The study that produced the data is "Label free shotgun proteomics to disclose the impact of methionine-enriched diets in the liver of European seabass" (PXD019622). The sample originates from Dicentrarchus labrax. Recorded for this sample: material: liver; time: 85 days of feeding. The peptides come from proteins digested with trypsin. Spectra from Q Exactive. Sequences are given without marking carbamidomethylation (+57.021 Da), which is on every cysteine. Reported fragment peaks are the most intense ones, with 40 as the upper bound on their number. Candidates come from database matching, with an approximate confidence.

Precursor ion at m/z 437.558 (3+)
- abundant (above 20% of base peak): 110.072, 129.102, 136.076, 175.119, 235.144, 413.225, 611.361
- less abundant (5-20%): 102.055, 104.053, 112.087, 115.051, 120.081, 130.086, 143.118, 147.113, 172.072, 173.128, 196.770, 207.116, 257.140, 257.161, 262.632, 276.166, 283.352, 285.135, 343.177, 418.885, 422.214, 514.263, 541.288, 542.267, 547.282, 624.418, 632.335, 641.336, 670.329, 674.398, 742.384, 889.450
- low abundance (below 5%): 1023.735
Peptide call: GGGIHFTVEHTR
Match confidence: 0.99
Not ruled out: none
Calculated mass: 1309.6527 Da
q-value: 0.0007
Species: Dicentrarchus labrax
Observed mass: 1309.652 Da
Termini: one end was not made by the enzyme
Peak assignments:
ion	m/z
imm E	102.055
imm H	110.072
imm R-NH3	112.087
b2	115.051
imm F	120.081
b3	172.072
y1	175.119
y3^2+	207.116
internal HF-CO	257.140
y4-H2O^2+	262.632
y2	276.166
internal HF	285.135
y3	413.225
b5	422.214
y4	542.267
y5	641.336
b7	670.329
y6	742.384
y7	889.450